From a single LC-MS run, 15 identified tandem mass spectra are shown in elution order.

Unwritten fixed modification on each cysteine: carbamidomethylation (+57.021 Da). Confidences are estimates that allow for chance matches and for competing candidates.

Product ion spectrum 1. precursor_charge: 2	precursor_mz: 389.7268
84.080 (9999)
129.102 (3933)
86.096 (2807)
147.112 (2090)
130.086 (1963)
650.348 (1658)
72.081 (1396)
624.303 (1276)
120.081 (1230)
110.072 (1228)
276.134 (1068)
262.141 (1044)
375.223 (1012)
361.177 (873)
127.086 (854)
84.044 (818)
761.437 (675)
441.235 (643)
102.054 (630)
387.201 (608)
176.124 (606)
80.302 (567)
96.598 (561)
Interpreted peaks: y1 = 147.11, y6 = 650.35, y1-H2O = 129.10, y1-NH3 = 130.09, int. GAF = 276.13, imm V = 72.08, imm E-H2O = 84.04, imm K-NH3 = 84.08, imm E = 102.05, imm F = 120.08
Possible identities:
- KEVGAFK (probable)

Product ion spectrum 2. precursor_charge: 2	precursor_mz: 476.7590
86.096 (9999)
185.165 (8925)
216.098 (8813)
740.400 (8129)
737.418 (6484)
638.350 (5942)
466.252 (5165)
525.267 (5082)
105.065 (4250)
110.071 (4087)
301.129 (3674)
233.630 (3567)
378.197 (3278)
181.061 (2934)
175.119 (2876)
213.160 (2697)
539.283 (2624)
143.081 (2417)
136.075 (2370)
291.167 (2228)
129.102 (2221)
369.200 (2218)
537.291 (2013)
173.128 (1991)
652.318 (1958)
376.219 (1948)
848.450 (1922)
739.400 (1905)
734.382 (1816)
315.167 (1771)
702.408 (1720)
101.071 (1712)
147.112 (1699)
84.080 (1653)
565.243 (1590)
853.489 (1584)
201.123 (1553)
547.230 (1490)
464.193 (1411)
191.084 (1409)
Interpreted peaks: y1 = 147.11, y3 = 291.17, y4 = 378.20, y5 = 525.27, y6 = 638.35, y7 = 737.42, b2 = 216.10, b3 = 315.17, y1-H2O = 129.10, y8-NH3 = 848.45, imm K-NH3 = 84.08, imm L/I = 86.10, imm Q = 101.07
Possible identities:
- SQVLFSSGK (secure)
Likely co-fragmented peptide: YHYTVIDAPGHR (3+), giving y1 = 175.12, b2 = 301.13, y3 = 369.20, b3 = 464.19, y4 = 466.25, y5 = 537.29, b4 = 565.24, y6 = 652.32

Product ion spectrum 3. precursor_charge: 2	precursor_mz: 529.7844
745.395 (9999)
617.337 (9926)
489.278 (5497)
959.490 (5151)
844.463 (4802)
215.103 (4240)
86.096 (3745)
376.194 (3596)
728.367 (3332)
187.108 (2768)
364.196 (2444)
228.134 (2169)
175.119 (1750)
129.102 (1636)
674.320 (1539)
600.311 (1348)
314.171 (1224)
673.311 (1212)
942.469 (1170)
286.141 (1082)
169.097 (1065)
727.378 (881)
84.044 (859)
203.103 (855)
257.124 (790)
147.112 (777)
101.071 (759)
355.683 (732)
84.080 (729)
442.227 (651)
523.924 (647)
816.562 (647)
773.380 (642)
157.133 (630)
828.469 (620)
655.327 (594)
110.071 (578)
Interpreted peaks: y1 = 175.12, y3 = 376.19, y4 = 489.28, y5 = 617.34, y6 = 745.40, y7 = 844.46, y8 = 959.49, b2 = 215.10, b3 = 314.17, b4 = 442.23, y5-NH3 = 600.31, y6-H2O = 727.38, y6-NH3 = 728.37, y6-H2O²⁺ = 364.20, y8-NH3 = 942.47, a2 = 187.11, int. VQ = 228.13, int. QQ = 257.12, imm Q-NH3 = 84.04, imm L/I = 86.10, imm Q = 101.07
Possible identities:
- VDVQQLSNR (secure)

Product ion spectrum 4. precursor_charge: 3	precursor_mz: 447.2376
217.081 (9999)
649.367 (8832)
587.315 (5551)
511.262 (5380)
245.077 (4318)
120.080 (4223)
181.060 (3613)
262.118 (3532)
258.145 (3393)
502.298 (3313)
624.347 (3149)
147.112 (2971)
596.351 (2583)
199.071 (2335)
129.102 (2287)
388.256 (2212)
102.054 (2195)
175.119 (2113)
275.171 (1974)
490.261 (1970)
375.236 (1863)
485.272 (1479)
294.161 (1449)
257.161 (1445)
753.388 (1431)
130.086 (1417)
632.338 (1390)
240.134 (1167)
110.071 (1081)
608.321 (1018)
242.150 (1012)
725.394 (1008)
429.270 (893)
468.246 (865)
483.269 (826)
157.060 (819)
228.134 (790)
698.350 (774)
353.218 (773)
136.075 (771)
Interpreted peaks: y1 = 175.12, y3 = 375.24, y4 = 490.26, y5 = 587.32, y5²⁺ = 294.16, b5 = 511.26, b6 = 624.35, b7 = 753.39, y6-H2O = 698.35, a5 = 483.27, a6 = 596.35, a7 = 725.39, int. AGL = 242.15, int. PAGLE = 468.25, imm E = 102.05
Possible identities:
- REPAGLEPDSLR (secure)

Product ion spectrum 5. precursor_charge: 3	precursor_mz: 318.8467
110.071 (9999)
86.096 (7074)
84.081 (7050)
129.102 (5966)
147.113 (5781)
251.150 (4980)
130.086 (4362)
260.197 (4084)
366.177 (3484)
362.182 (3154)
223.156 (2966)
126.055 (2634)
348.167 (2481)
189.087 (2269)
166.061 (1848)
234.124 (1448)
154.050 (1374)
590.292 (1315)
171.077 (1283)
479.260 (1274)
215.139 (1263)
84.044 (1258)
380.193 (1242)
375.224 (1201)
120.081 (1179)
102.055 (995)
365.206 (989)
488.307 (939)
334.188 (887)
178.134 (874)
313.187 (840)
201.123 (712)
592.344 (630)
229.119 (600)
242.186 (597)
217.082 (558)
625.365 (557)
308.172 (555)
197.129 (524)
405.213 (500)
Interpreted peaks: y1 = 147.11, y2 = 260.20, y3 = 375.22, y4 = 488.31, y5 = 625.37, y5²⁺ = 313.19, b2 = 217.08, y1-H2O = 129.10, y1-NH3 = 130.09, y2-H2O = 242.19, a2 = 189.09, int. ID-CO = 201.12, int. LH-CO = 223.16, int. ID = 229.12, int. LH = 251.15, int. ELH-H2O = 362.18, int. HID = 366.18, int. ELH = 380.19, int. LHID = 479.26, imm E-H2O = 84.04, imm K-NH3 = 84.08, imm L/I = 86.10, imm E = 102.06, imm H = 110.07
Possible identities:
- SELHIDLK (secure)

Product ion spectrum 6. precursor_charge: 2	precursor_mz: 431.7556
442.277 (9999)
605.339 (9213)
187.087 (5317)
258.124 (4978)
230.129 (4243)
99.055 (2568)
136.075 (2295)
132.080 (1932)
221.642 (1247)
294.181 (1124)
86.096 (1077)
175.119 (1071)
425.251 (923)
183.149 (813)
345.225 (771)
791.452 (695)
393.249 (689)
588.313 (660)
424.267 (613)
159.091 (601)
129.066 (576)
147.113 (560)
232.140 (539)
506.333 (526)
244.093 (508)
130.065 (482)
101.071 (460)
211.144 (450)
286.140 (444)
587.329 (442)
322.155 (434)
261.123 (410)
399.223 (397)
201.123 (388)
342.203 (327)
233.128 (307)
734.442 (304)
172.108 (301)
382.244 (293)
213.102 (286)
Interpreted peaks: y1 = 147.11, y2 = 294.18, y3 = 393.25, y4 = 506.33, y6 = 734.44, b2 = 129.07, b3 = 244.09, a2 = 101.07, imm L/I = 86.10
Possible identities:
- AGDIIVFK (probable)

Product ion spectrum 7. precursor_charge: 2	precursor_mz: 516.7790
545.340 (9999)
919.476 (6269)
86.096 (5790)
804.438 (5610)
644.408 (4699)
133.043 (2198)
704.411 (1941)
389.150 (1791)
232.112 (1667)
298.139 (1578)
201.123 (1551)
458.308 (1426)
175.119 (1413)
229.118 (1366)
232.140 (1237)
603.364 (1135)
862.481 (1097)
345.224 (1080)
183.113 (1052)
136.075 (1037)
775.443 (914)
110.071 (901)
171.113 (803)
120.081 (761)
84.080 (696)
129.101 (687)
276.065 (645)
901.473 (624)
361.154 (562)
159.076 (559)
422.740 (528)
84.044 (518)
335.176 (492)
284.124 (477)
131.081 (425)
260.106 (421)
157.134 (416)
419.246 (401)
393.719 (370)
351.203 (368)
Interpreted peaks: y1 = 175.12, y2 = 232.14, y3 = 345.22, y4 = 458.31, y5 = 545.34, y6 = 644.41, y7 = 804.44, b2 = 229.12, b3 = 389.15, y7-H2O²⁺ = 393.72, a2 = 201.12, a3 = 361.15, int. IG = 171.11, int. CV-CO = 232.11, int. CV = 260.11, int. DC = 276.07, imm L/I = 86.10, imm C(cam) = 133.04
Possible identities:
- LDCVSLIGR (secure)

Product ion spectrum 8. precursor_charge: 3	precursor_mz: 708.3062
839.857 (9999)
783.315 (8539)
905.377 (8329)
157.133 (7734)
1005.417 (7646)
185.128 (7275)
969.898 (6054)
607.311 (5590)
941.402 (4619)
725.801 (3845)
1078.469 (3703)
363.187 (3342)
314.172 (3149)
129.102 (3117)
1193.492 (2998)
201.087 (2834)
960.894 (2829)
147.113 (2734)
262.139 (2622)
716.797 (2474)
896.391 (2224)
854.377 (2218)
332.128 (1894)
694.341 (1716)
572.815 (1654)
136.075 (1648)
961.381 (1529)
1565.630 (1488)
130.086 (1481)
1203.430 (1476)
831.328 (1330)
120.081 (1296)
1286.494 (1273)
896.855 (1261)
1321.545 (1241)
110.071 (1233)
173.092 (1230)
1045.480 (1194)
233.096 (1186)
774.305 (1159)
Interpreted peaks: y1 = 147.11, y2 = 262.14, y3 = 363.19, y5 = 607.31, y6 = 694.34, y7 = 854.38, y8 = 941.40, y9 = 1078.47, y10 = 1193.49, y11 = 1321.55, y12²⁺ = 725.80, y13 = 1565.63, y13²⁺ = 783.32, y14²⁺ = 839.86, y15²⁺ = 905.38, y16²⁺ = 969.90, y17²⁺ = 1005.42, b2 = 185.13, b3 = 314.17, y1-H2O = 129.10, y1-NH3 = 130.09, y3-H2O²⁺ = 173.09, y12-H2O²⁺ = 716.80, y13-H2O²⁺ = 774.31, y15-NH3²⁺ = 896.86, y16-H2O²⁺ = 960.89, y16-NH3²⁺ = 961.38, a2 = 157.13, int. AE = 201.09, int. AEM = 332.13, imm H = 110.07, imm F = 120.08
Possible identities:
- IAEMLDEQDHSCSPFTDK (secure)

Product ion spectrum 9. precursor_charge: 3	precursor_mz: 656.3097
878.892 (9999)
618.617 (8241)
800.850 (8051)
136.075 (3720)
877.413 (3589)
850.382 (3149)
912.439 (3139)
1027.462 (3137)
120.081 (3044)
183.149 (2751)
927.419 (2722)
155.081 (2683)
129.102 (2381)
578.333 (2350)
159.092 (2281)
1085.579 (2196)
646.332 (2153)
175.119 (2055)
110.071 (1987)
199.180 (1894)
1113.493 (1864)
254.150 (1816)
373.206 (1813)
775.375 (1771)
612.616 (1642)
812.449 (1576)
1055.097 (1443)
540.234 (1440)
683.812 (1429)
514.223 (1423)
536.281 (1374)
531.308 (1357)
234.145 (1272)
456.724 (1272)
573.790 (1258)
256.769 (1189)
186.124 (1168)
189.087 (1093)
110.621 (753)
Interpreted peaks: y1 = 175.12, y4 = 531.31, y5 = 646.33, y6 = 775.38, y7 = 912.44, y7²⁺ = 456.72, y8 = 1027.46, y13²⁺ = 800.85, y14²⁺ = 850.38, y15²⁺ = 878.89, y16²⁺ = 927.42, y16³⁺ = 618.62, y11-H2O²⁺ = 683.81, a2 = 183.15, int. PG = 155.08, int. PGV = 254.15, imm H = 110.07, imm W = 159.09
Possible identities:
- LPGVSEEEVDHEDVAWR (secure)

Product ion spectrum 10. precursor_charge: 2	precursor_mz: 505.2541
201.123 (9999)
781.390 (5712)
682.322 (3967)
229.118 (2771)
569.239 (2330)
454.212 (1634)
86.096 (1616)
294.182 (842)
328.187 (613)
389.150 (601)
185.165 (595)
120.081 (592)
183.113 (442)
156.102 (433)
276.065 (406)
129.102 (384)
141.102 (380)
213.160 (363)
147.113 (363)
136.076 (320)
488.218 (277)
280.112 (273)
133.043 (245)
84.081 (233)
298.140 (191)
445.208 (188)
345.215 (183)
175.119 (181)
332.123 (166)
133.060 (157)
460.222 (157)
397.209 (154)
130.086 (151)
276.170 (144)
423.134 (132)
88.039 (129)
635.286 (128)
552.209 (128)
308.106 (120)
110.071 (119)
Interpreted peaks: y1 = 147.11, y2 = 294.18, y3 = 454.21, y4 = 569.24, y5 = 682.32, y6 = 781.39, b2 = 229.12, b3 = 328.19, y1-H2O = 129.10, y1-NH3 = 130.09, y2-H2O = 276.17, y4-NH3 = 552.21, a1 = 88.04, a2 = 201.12, int. IV-CO = 185.17, int. IV = 213.16, int. DC = 276.07, int. CF-CO = 280.11, int. CF = 308.11, int. LDC = 389.15, int. DCF = 423.13, int. VLDC = 488.22, imm K-NH3 = 84.08, imm L/I = 86.10, imm F = 120.08, imm C(cam) = 133.04
Possible identities:
- DIVLDCFK (secure)

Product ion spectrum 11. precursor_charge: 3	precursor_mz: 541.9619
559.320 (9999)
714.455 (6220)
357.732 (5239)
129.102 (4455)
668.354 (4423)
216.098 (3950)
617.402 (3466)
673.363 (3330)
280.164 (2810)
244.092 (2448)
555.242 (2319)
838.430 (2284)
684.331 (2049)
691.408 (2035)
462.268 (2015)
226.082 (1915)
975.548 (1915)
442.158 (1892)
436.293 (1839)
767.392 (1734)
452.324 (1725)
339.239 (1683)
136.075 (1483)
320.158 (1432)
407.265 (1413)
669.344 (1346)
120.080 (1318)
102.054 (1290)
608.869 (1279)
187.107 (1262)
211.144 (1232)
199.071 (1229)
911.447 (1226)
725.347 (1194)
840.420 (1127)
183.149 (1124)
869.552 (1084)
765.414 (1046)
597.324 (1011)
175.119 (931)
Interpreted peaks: y1 = 175.12, y4 = 462.27, y5 = 559.32, y5²⁺ = 280.16, y6 = 673.36, b2 = 211.14, b5 = 555.24, b7 = 767.39, b8 = 838.43, a2 = 183.15, int. PDND = 442.16
Possible identities:
- LPDNDLVALNPSISR (secure)

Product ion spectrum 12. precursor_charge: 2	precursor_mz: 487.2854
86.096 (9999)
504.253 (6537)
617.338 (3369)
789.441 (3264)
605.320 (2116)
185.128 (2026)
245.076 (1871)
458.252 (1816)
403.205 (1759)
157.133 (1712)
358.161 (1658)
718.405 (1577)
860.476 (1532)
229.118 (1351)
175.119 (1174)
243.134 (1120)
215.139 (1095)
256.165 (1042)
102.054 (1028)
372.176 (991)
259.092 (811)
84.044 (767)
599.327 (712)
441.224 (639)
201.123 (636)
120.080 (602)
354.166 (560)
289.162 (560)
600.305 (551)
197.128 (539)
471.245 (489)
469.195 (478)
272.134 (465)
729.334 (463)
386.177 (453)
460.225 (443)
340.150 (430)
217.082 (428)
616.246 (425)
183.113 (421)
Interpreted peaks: y1 = 175.12, y3 = 458.25, y4 = 605.32, y5 = 718.41, y6 = 789.44, y7 = 860.48, b2 = 185.13, b3 = 256.17, y3-NH3 = 441.22, a2 = 157.13, imm L/I = 86.10, imm F = 120.08
Possible identities:
- LAALFPWR (secure)

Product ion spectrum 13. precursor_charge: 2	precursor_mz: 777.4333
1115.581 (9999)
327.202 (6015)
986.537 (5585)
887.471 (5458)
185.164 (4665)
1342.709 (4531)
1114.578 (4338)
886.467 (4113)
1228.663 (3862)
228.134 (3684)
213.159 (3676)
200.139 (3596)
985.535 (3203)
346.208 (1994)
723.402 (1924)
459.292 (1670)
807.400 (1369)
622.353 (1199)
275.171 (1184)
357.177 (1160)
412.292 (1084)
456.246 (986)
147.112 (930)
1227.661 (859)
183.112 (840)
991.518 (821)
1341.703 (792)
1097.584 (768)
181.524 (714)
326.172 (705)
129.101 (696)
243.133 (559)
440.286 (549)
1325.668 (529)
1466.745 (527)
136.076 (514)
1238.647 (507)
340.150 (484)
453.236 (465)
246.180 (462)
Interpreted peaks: y1 = 147.11, y3 = 275.17, y4 = 346.21, y5 = 459.29, y6 = 622.35, y7 = 723.40, y8 = 886.47, y9 = 985.54, y10 = 1114.58, y11 = 1227.66, y12 = 1341.70, b2 = 213.16, b3 = 327.20, b4 = 440.29, y1-H2O = 129.10, y2-H2O = 200.14, a2 = 185.16, a4 = 412.29, int. LN = 228.13, int. IE = 243.13, int. NIE = 357.18, int. NIEV = 456.25, imm Y = 136.08
Possible identities:
- VLNIEVYTYLAGAK (secure)

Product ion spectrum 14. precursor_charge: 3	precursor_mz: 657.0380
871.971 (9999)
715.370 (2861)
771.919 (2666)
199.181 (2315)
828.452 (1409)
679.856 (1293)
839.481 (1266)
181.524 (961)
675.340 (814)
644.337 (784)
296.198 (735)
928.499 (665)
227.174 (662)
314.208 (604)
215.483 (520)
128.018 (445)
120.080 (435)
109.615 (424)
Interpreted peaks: y10²⁺ = 644.34, y11²⁺ = 679.86, y12²⁺ = 715.37, y13²⁺ = 771.92, y14²⁺ = 828.45, y15²⁺ = 871.97, y16²⁺ = 928.50, b2 = 227.17, b3 = 314.21, b3-H2O = 296.20, a2 = 199.18
Possible identities:
- LLSLLAAVEREEVELER (probable)

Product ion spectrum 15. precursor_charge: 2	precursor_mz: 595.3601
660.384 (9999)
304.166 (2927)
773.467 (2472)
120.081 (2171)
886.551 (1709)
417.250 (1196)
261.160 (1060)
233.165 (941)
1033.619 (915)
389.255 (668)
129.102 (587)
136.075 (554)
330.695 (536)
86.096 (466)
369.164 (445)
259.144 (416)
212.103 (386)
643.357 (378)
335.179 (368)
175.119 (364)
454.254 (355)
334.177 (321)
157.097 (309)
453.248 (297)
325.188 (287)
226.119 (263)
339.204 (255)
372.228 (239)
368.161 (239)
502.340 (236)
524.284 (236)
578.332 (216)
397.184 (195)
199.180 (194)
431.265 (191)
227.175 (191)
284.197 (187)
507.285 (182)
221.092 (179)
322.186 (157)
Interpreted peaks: y1 = 175.12, y2 = 322.19, y5 = 660.38, y5²⁺ = 330.70, y6 = 773.47, y7 = 886.55, y8 = 1033.62, b2 = 157.10, b3 = 304.17, b4 = 417.25, y5-NH3 = 643.36, a2 = 129.10, a4 = 389.26, int. LI-CO = 199.18, int. PQ = 226.12, int. LI = 227.18, int. FL-CO = 233.17, int. FL = 261.16, int. IPQ = 339.20, imm L/I = 86.10, imm F = 120.08
Possible identities:
- GVFLIPQLFR (secure)

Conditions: Sample: Toxoplasma gondii ME49. Experimental condition: strain: ME49; extract: in-gel tryptic digest. Proteolysis was carried out with trypsin. Instrument = Orbitrap Eclipse.